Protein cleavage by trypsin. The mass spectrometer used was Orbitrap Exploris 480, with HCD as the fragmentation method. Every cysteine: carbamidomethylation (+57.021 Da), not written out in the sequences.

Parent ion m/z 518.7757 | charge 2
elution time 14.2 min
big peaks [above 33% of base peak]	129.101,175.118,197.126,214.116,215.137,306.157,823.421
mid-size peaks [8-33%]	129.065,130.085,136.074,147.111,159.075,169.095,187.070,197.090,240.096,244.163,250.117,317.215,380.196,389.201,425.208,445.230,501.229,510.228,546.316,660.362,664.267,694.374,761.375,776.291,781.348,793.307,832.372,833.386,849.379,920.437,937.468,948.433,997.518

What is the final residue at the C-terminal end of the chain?
That is lysine (K).

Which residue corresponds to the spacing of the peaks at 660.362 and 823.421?
A residue mass of 163.063, that of tyrosine (Y), matches the observed gap of 163.059.

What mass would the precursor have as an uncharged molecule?
It is 1035.537 Da, since (m/z − 1.00728) × 2 gives that value.

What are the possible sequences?
VNYNQTAVK
Confidence: 0.99
Other contenders: none found

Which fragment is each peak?
823.421 [y7], 129.101 [y1-H2O], 214.116 [b2], 147.111 [y1], 937.468 [y8], 660.362 [y6], 136.074 [imm Y], 197.090 [b2-NH3], 130.085 [y1-NH3], 546.316 [y5], 920.437 [y8-NH3], 317.215 [y3]

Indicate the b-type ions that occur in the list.
b2.